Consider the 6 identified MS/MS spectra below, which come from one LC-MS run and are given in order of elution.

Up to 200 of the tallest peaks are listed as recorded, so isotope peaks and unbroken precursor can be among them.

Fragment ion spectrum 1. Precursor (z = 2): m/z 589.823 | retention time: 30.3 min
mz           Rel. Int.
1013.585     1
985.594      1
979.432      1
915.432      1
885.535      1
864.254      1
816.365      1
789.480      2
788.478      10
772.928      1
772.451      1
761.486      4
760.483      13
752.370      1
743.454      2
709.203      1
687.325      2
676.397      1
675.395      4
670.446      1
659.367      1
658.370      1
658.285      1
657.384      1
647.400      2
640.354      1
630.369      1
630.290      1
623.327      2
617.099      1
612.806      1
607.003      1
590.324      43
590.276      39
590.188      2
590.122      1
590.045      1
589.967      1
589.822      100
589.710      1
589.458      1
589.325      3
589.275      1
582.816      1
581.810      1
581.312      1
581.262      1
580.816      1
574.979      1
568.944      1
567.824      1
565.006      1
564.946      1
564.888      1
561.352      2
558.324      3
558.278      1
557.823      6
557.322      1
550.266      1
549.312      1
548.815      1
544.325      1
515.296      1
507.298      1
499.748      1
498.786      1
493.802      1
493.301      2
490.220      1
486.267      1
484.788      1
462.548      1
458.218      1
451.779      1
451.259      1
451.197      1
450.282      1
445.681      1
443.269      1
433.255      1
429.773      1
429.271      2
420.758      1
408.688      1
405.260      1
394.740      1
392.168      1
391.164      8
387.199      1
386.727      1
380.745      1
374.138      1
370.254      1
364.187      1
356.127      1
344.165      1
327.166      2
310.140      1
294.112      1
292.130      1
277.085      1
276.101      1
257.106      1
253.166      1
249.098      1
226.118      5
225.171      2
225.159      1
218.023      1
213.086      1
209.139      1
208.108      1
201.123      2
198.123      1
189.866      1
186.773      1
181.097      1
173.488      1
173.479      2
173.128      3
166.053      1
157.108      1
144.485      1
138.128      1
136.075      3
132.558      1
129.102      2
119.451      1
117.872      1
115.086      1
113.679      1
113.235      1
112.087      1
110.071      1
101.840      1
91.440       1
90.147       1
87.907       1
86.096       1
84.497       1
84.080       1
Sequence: RLYKNIPQM[Oxidation]
Probability correct: 0.99
Formula: C52H87N15O14S
Monoisotopic mass: 1177.6278 Da
Annotation: 166.053 [y1] | 294.112 [y2] | 391.164 [y3] | 433.255 [b3] | 561.352 [b4] | 675.395 [b5] | 788.478 [b6] | 394.740 [b6++] | 885.535 [b7] | 443.269 [b7++] | 1013.585 [b8] | 507.298 [b8++] | 276.101 [y2-H2O] | 277.085 [y2-NH3] | 327.166 [y3-CH4SO] | 374.138 [y3-NH3] | 253.166 [b2-NH3] | 544.325 [b4-NH3] | 657.384 [b5-H2O] | 658.370 [b5-NH3] | 498.786 [b8-NH3++] | 405.260 [a3] | 647.400 [a5] | 760.483 [a6] | 985.594 [a8] | 557.823 [precursor-CH4SO++] | 580.816 [precursor-H2O++] | 581.312 [precursor-NH3++] | 589.822 [precursor++] | 84.080 [immonium K-NH3] | 86.096 [immonium L/I] | 112.087 [immonium R-NH3] | 136.075 [immonium Y] | 392.168 [y3 13C] | 558.324 [precursor-CH4SO++ 13C] | 581.810 [precursor-NH3++ 13C] | 659.367 [b5-NH3 13C] | 676.397 [b5 13C] | 761.486 [a6 13C] | 789.480 [b6 13C]
Apparently also in the isolation window: SLYEHVERM[Oxidation] [z=2] - 201.123 [b2] | 364.187 [b3] | 451.197 [y3] | 550.266 [y4] | 630.290 [b5] | 687.325 [y5] | 816.365 [y6] | 979.432 [y7]

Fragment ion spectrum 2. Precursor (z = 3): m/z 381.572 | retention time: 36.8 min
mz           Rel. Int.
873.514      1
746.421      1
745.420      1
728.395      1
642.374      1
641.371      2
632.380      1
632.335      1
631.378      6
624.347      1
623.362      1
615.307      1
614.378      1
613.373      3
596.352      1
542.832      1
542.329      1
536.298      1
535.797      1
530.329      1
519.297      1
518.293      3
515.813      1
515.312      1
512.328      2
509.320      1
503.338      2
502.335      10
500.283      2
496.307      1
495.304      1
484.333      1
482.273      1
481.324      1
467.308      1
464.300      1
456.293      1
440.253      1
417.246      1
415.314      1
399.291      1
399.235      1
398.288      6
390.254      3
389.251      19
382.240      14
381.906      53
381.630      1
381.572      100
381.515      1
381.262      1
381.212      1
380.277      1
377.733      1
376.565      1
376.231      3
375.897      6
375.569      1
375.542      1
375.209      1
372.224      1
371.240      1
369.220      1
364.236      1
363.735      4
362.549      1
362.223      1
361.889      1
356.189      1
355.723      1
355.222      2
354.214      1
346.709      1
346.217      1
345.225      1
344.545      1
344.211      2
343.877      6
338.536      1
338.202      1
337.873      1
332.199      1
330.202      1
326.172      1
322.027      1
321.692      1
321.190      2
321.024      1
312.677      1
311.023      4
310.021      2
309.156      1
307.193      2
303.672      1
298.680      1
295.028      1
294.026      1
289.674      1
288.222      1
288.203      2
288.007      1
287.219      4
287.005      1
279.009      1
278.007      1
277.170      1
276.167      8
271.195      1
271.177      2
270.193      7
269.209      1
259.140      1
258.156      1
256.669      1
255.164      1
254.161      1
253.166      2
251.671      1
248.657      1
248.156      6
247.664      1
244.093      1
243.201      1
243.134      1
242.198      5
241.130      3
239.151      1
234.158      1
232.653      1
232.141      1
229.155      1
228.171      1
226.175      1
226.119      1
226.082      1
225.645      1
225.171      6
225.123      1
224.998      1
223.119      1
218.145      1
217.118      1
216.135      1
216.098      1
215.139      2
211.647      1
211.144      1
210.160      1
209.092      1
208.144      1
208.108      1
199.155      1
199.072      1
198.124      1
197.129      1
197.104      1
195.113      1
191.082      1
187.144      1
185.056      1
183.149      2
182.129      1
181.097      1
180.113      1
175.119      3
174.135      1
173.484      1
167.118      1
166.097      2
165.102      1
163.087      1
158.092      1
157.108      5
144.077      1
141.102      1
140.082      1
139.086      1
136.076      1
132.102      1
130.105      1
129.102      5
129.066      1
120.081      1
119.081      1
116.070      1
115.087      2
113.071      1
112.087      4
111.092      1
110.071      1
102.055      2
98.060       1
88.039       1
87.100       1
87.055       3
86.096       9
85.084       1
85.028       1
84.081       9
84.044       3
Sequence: RLKNEITRL
Probability correct: 0.99
Formula: C49H91N17O14
Monoisotopic mass: 1141.6931 Da
Annotation: 132.102 [y1] | 288.203 [y2] | 389.251 [y3] | 502.335 [y4] | 251.671 [y4++] | 631.378 [y5] | 745.420 [y6] | 873.514 [y7] | 270.193 [b2] | 398.288 [b3] | 512.328 [b4] | 256.669 [b4++] | 641.371 [b5] | 321.190 [b5++] | 377.733 [b6++] | 271.177 [y2-NH3] | 371.240 [y3-H2O] | 372.224 [y3-NH3] | 613.373 [y5-H2O] | 728.395 [y6-NH3] | 253.166 [b2-NH3] | 495.304 [b4-NH3] | 247.664 [b4-H2O++] | 248.156 [b4-NH3++] | 623.362 [b5-H2O] | 624.347 [b5-NH3] | 312.677 [b5-NH3++] | 369.220 [b6-NH3++] | 242.198 [a2] | 484.333 [a4] | 375.569 [precursor-H2O+++] | 375.897 [precursor-NH3+++] | 381.572 [precursor+++] | 187.144 [int. IT-CO] | 197.129 [int. IT-H2O] | 215.139 [int. IT] | 216.098 [int. NE-CO] | 225.123 [int. EI-H2O] | 226.082 [int. NE-H2O] | 243.134 [int. EI] | 244.093 [int. NE] | 258.156 [int. TR] | 500.283 [int. EITR] | 84.044 [immonium E-H2O] | 84.081 [immonium K-NH3] | 86.096 [immonium L/I] | 87.055 [immonium N] | 102.055 [immonium E] | 112.087 [immonium R-NH3] | 85.084 [immonium K-NH3 13C] | 87.100 [immonium L/I 13C] | 243.201 [a2 13C] | 248.657 [b4-NH3++ 13C] | 271.195 [b2 13C] | 321.692 [b5++ 13C] | 376.231 [precursor-NH3+++ 13C] | 376.565 [precursor-NH3+++ 13C2] | 381.906 [precursor+++ 13C] | 382.240 [precursor+++ 13C2] | 390.254 [y3 13C] | 399.291 [b3 13C] | 496.307 [b4-NH3 13C] | 503.338 [y4 13C] | 614.378 [y5-H2O 13C] | 632.380 [y5 13C] | 642.374 [b5 13C] | 746.421 [y6 13C]

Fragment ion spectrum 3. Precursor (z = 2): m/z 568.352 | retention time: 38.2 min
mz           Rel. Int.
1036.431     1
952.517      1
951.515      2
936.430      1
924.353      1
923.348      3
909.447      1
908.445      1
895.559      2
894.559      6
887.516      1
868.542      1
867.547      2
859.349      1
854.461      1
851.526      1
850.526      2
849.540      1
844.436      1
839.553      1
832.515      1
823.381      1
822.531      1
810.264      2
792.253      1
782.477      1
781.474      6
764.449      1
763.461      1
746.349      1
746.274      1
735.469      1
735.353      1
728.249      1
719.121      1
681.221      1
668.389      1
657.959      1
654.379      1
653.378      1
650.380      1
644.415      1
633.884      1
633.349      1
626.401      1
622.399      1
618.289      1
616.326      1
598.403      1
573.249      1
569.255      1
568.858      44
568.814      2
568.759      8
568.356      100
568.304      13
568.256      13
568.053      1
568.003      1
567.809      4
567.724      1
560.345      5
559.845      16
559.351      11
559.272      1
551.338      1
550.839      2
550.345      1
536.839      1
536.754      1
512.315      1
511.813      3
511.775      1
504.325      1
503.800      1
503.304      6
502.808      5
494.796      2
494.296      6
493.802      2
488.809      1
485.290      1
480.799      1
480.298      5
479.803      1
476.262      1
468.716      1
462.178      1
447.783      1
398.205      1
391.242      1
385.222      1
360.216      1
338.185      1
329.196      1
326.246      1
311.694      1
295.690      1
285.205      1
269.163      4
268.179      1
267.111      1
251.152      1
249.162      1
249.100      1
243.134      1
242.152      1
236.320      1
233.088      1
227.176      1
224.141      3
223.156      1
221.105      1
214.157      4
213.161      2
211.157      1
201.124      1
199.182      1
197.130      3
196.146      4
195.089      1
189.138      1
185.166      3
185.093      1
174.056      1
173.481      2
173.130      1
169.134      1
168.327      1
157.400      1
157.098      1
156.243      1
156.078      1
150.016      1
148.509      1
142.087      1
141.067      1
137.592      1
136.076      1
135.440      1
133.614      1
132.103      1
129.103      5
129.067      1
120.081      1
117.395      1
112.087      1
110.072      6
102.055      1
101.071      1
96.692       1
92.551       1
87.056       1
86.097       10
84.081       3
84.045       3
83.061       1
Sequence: QLIKRVEHL
Probability correct: 0.99
Formula: C51H90N16O13
Monoisotopic mass: 1134.6873 Da
Annotation: 132.103 [y1] | 269.163 [y2] | 398.205 [y3] | 653.378 [y5] | 781.474 [y6] | 391.242 [y6++] | 894.559 [y7] | 447.783 [y7++] | 504.325 [y8++] | 242.152 [b2] | 867.547 [b7] | 502.808 [b8++] | 251.152 [y2-H2O] | 763.461 [y6-H2O] | 764.449 [y6-NH3] | 224.141 [b2-H2O] | 849.540 [b7-H2O] | 850.526 [b7-NH3] | 493.802 [b8-H2O++] | 494.296 [b8-NH3++] | 101.071 [a1] | 214.157 [a2] | 839.553 [a7] | 559.351 [precursor-H2O++] | 559.845 [precursor-NH3++] | 568.356 [precursor++] | 199.182 [int. LI-CO] | 227.176 [int. LI] | 249.100 [int. EH-H2O] | 267.111 [int. EH] | 285.205 [int. KR] | 385.222 [int. RVE] | 84.045 [immonium E-H2O] | 84.081 [immonium K-NH3] | 86.097 [immonium L/I] | 102.055 [immonium E] | 110.072 [immonium H] | 112.087 [immonium R-NH3] | 494.796 [b8-NH3++ 13C] | 560.345 [precursor-NH3++ 13C] | 568.858 [precursor++ 13C] | 654.379 [y5 13C] | 782.477 [y6 13C] | 851.526 [b7-NH3 13C] | 895.559 [y7 13C]

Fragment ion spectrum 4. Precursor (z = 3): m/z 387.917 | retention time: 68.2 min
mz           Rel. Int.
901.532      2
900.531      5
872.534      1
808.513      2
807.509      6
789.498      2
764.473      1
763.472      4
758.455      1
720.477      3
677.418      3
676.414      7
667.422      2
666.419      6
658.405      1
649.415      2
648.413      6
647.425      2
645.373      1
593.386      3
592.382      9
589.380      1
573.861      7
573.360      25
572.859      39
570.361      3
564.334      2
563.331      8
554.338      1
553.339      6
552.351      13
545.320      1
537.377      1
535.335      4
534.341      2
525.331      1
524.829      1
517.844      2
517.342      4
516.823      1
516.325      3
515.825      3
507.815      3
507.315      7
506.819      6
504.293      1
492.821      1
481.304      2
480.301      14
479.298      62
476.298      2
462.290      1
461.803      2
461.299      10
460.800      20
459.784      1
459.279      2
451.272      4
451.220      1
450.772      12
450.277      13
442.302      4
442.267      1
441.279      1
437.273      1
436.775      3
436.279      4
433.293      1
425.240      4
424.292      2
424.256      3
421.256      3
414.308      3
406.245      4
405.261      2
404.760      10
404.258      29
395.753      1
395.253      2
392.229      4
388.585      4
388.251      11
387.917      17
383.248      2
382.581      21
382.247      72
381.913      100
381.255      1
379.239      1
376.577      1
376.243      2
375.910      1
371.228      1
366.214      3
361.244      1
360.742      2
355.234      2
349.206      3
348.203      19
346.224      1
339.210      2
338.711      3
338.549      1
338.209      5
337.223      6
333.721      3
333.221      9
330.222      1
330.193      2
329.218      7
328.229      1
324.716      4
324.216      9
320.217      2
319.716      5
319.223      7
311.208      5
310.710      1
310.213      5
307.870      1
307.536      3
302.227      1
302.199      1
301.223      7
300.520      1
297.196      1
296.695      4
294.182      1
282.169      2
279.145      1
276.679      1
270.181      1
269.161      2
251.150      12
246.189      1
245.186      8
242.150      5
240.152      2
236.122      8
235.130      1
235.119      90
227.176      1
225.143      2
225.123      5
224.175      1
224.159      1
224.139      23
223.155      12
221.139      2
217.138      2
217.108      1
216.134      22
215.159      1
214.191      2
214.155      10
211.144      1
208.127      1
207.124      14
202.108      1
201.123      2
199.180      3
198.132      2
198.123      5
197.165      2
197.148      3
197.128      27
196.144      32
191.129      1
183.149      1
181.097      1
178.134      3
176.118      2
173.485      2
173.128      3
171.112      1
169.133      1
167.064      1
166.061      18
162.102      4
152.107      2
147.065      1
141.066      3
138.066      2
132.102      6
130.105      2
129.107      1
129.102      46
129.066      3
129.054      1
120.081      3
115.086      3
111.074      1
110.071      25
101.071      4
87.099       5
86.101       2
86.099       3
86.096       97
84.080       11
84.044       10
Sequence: QLISKIPHIL
Probability correct: 0.99
Formula: C55H96N14O13
Monoisotopic mass: 1160.7281 Da
Annotation: 132.102 [y1] | 245.186 [y2] | 479.298 [y4] | 240.152 [y4++] | 592.382 [y5] | 296.695 [y5++] | 720.477 [y6] | 360.742 [y6++] | 807.509 [y7] | 404.258 [y7++] | 460.800 [y8++] | 307.536 [y8+++] | 517.342 [y9++] | 242.150 [b2] | 355.234 [b3] | 442.267 [b4] | 570.361 [b5] | 459.279 [b8++] | 515.825 [b9++] | 227.176 [y2-H2O] | 789.498 [y7-H2O] | 395.253 [y7-H2O++] | 224.139 [b2-H2O] | 225.123 [b2-NH3] | 337.223 [b3-H2O] | 338.209 [b3-NH3] | 424.256 [b4-H2O] | 425.240 [b4-NH3] | 552.351 [b5-H2O] | 553.339 [b5-NH3] | 276.679 [b5-H2O++] | 666.419 [b6-NH3] | 333.221 [b6-H2O++] | 763.472 [b7-NH3] | 900.531 [b8-NH3] | 450.277 [b8-H2O++] | 450.772 [b8-NH3++] | 506.819 [b9-H2O++] | 507.315 [b9-NH3++] | 101.071 [a1] | 214.155 [a2] | 381.913 [precursor-H2O+++] | 387.917 [precursor+++] | 173.128 [int. IS-CO] | 183.149 [int. IP-CO] | 198.123 [int. SK-H2O] | 201.123 [int. IS] | 207.124 [int. PH-CO] | 211.144 [int. IP] | 216.134 [int. SK] | 223.155 [int. HI-CO] | 235.119 [int. PH] | 251.150 [int. HI] | 311.208 [int. ISK-H2O] | 329.218 [int. ISK] | 348.203 [int. IPH] | 442.302 [int. LISK] | 476.298 [int. KIPH] | 84.044 [immonium Q-NH3] | 84.080 [immonium K-NH3] | 86.096 [immonium L/I] | 110.071 [immonium H] | 87.099 [immonium L/I 13C] | 111.074 [immonium H 13C] | 208.127 [int. PH-CO 13C] | 215.159 [a2 13C] | 217.138 [int. SK 13C] | 224.159 [int. HI-CO 13C] | 236.122 [int. PH 13C] | 246.189 [y2 13C] | 297.196 [y5++ 13C] | 307.870 [y8+++ 13C] | 330.222 [int. ISK 13C] | 333.721 [b6-H2O++ 13C] | 339.210 [b3-NH3 13C] | 349.206 [int. IPH 13C] | 361.244 [y6++ 13C] | 382.247 [precursor-H2O+++ 13C] | 382.581 [precursor-H2O+++ 13C2] | 388.251 [precursor+++ 13C] | 388.585 [precursor+++ 13C2] | 395.753 [y7-H2O++ 13C] | 404.760 [y7++ 13C] | 405.261 [y7++ 13C2] | 451.272 [b8-NH3++ 13C] | 459.784 [b8++ 13C] | 461.299 [y8++ 13C] | 461.803 [y8++ 13C2] | 480.301 [y4 13C] | 481.304 [y4 13C2] | 507.815 [b9-NH3++ 13C] | 516.325 [b9++ 13C] | 516.823 [b9++ 13C2] | 517.844 [y9++ 13C] | 554.338 [b5-NH3 13C] | 593.386 [y5 13C] | 667.422 [b6-NH3 13C] | 764.473 [b7-NH3 13C] | 808.513 [y7 13C] | 901.532 [b8-NH3 13C]

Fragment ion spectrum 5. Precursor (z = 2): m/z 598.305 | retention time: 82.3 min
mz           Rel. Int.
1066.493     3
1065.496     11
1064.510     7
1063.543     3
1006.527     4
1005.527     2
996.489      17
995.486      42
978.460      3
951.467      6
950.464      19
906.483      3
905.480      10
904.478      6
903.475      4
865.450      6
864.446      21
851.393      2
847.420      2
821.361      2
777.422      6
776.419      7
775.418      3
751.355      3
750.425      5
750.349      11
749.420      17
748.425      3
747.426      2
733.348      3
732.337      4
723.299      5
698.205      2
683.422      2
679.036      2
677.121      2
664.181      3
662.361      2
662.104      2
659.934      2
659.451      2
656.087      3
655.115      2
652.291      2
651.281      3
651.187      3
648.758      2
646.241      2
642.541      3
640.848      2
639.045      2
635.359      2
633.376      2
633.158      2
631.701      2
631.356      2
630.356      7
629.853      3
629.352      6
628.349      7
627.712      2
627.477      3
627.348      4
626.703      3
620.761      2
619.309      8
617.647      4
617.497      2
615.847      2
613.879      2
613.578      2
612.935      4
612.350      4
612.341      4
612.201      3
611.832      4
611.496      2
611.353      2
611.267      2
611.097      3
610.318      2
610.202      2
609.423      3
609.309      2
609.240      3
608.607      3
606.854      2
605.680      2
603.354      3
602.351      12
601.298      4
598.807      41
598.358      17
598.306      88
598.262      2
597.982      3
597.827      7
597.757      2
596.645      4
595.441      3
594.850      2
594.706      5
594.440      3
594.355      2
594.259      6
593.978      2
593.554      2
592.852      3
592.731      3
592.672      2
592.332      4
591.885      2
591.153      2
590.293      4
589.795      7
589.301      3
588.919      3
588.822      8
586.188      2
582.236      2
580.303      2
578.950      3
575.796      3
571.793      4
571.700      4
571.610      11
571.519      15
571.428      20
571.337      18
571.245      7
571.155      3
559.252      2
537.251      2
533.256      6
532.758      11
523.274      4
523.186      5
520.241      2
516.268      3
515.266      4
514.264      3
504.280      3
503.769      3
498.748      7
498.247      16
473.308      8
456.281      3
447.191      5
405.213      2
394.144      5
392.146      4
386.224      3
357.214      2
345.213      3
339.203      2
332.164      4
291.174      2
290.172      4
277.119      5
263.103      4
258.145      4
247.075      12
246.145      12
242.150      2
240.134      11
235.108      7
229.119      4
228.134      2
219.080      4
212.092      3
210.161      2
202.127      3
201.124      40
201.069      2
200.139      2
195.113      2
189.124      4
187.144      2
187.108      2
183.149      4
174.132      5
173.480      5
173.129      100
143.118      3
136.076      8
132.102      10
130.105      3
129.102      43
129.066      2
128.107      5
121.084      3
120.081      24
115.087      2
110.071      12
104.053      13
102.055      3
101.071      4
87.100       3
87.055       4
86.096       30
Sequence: SIMDFEKVNL
Probability correct: 0.99
Formula: C53H86N12O17S
Monoisotopic mass: 1194.5955 Da
Annotation: 132.102 [y1] | 246.145 [y2] | 345.213 [y3] | 473.308 [y4] | 602.351 [y5] | 749.420 [y6] | 864.446 [y7] | 995.486 [y8] | 498.247 [y8++] | 201.124 [b2] | 332.164 [b3] | 447.191 [b4] | 594.259 [b5] | 723.299 [b6] | 851.393 [b7] | 950.464 [b8] | 1064.510 [b9] | 532.758 [b9++] | 228.134 [y2-H2O] | 229.119 [y2-NH3] | 456.281 [y4-NH3] | 847.420 [y7-NH3] | 978.460 [y8-NH3] | 173.129 [a2] | 589.301 [precursor-H2O++] | 589.795 [precursor-NH3++] | 598.306 [precursor++] | 219.080 [int. MD-CO] | 235.108 [int. DF-CO] | 240.134 [int. EK-H2O] | 247.075 [int. MD] | 258.145 [int. EK] | 263.103 [int. DF] | 277.119 [int. FE] | 339.203 [int. EKV-H2O] | 357.214 [int. EKV] | 392.146 [int. DFE] | 394.144 [int. MDF] | 405.213 [int. FEK] | 504.280 [int. FEKV] | 520.241 [int. DFEK] | 523.186 [int. MDFE] | 86.096 [immonium L/I] | 87.055 [immonium N] | 102.055 [immonium E] | 104.053 [immonium M] | 120.081 [immonium F] | 87.100 [immonium L/I 13C] | 121.084 [immonium F 13C] | 174.132 [a2 13C] | 202.127 [b2 13C] | 498.748 [y8++ 13C] | 533.256 [b9++ 13C] | 590.293 [precursor-NH3++ 13C] | 598.807 [precursor++ 13C] | 603.354 [y5 13C] | 750.425 [y6 13C] | 865.450 [y7 13C] | 951.467 [b8 13C] | 996.489 [y8 13C]

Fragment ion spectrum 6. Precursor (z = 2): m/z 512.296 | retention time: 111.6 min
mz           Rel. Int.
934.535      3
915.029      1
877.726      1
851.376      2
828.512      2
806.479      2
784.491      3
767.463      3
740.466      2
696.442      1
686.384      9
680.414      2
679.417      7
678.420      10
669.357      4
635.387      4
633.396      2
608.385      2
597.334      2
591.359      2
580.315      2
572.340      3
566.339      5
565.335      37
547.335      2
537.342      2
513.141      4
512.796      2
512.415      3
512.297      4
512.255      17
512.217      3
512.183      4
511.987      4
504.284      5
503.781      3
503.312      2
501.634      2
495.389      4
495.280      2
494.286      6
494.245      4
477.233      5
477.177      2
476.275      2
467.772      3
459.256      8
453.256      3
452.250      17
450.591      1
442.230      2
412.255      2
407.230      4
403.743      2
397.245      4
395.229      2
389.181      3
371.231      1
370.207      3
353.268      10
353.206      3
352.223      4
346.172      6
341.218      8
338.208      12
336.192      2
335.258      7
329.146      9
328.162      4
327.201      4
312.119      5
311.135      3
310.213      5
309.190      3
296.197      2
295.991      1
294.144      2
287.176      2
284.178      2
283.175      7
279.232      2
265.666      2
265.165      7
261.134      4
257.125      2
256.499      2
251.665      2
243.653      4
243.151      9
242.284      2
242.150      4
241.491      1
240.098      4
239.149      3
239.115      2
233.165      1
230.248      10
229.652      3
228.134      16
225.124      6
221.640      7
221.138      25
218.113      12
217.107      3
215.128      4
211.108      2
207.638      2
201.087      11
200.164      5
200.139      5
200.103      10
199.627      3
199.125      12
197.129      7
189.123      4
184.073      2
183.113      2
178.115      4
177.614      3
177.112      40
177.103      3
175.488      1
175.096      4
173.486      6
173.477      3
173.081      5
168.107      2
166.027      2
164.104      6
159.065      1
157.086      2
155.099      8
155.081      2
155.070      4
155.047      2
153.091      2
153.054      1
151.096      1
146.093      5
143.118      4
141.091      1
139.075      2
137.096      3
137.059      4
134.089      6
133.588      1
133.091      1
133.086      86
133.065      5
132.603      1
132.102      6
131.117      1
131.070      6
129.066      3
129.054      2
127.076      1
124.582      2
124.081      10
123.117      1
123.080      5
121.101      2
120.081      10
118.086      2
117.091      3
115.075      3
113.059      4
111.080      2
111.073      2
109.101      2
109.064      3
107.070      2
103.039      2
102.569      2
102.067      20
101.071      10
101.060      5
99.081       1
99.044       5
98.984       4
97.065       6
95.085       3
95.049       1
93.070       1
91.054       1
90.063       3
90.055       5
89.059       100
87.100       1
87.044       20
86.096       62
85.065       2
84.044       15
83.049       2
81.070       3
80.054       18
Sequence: [Gln->pyro-Glu]-QLINLLQQA
Probability correct: 0.99
Formula: C46H78N12O14
Monoisotopic mass: 1022.5760 Da
Annotation: 90.055 [y1] | 218.113 [y2] | 346.172 [y3] | 459.256 [y4] | 572.340 [y5] | 686.384 [y6] | 225.124 [b2] | 338.208 [b3] | 452.250 [b4] | 565.335 [b5] | 678.420 [b6] | 806.479 [b7] | 934.535 [b8] | 200.103 [y2-H2O] | 201.087 [y2-NH3] | 328.162 [y3-H2O] | 329.146 [y3-NH3] | 442.230 [y4-NH3] | 669.357 [y6-NH3] | 84.044 [a1] | 197.129 [a2] | 310.213 [a3] | 537.342 [a5] | 503.781 [precursor-NH3++] | 512.297 [precursor++] | 341.218 [int. LIN] | 370.207 [int. LQQ] | 86.096 [immonium L/I] | 101.071 [immonium Q] | 87.100 [immonium L/I 13C] | 453.256 [b4 13C] | 512.796 [precursor++ 13C] | 566.339 [b5 13C] | 679.417 [b6 13C]

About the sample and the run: Sample source (organism): Homo sapiens. Experimental condition: run type: fraction series; strain: SK-N-MC expressing HLA-A*02:01; material: cells; health: Ewing sarcoma; treatment: interferon gamma; dose: 100 IU/mL; time: 24 h; extract: HLA class I peptides (bb7.2 immunoprecipitation); fraction: 7. Digestion protocol: none (no protease). Mass spectrometer Orbitrap Fusion, fragmentation HCD.